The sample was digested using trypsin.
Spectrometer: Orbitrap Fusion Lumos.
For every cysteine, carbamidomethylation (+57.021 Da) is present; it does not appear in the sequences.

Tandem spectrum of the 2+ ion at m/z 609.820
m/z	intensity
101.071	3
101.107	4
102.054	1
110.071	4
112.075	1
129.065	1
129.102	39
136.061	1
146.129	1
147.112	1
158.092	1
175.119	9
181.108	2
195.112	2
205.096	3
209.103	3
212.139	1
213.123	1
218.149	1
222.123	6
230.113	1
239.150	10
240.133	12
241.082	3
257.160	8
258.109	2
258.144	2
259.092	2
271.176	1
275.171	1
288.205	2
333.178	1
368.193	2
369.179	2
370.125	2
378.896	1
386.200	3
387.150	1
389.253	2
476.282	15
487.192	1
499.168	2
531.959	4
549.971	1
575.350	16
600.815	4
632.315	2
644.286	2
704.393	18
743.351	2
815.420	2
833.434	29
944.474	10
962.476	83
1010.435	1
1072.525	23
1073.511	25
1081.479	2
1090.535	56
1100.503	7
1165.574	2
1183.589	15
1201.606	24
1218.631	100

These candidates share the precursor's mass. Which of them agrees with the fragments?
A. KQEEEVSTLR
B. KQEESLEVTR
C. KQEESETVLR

A. Matched b and y ions by option: 13 for A, 7 for B and 8 for C.

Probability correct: 99%
Assigned peaks: 101.07: Q immonium | 101.11: a1 | 102.05: E immonium | 158.09: y1-NH3 | 175.12: y1 | 230.11: internal-QE-CO | 239.15: b2-H2O | 240.13: b2-NH3 | 241.08: internal-EE-H2O | 257.16: b2 | 258.11: internal-QE | 259.09: internal-EE | 271.18: y2-NH3 | 288.21: y2 | 368.19: b3-H2O | 369.18: b3-NH3 | 386.20: b3 | 387.15: internal-QEE | 389.25: y3 | 476.28: y4 | 575.35: y5 | 600.82: prec-H2O²⁺ | 644.29: b5 | 704.39: y6 | 743.35: b6 | 815.42: y7-H2O | 833.43: y7 | 944.47: y8-H2O | 962.48: y8 | 1072.53: y9-H2O | 1073.51: y9-NH3 | 1090.54: y9 | 1218.63: prec